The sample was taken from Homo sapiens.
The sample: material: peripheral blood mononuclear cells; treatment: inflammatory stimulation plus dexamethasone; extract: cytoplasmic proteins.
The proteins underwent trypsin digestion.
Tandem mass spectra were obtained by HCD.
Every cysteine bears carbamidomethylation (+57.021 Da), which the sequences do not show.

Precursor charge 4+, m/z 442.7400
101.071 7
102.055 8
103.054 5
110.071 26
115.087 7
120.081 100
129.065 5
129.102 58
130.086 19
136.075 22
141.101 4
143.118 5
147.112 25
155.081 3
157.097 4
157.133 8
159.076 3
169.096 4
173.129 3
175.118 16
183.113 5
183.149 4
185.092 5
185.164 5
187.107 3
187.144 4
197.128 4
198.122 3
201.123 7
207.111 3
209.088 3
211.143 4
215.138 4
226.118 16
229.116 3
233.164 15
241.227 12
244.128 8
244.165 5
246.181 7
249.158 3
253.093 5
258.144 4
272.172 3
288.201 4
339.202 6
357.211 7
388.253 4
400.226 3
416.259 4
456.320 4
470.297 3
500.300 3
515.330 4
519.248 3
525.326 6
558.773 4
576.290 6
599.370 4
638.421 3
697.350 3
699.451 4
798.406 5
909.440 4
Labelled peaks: 147.112: y1 +K, 388.253: y4 +AGI, 798.406: y8, 576.290: y11^2 +PQQ, 129.102: y1-18, 130.086: y1-17, 909.440: y9-17, 519.248: y10-17^2, 244.128: b4-17^2, 233.164: a2, 339.202: int(LPQ), 357.211: int(LDK), 470.297: int(LDKL), 101.071: imm. Q, 110.071: imm. H, 120.081: imm. F
Candidate peptides:
1. FLDKLPQQTGDHAGIK [0.90]
Molecular formula: C79H126N22O24; Precursor error: -0.4 ppm; Bonds covered: 4 of 15; Species: Homo sapiens; Measured neutral mass: 1766.931 Da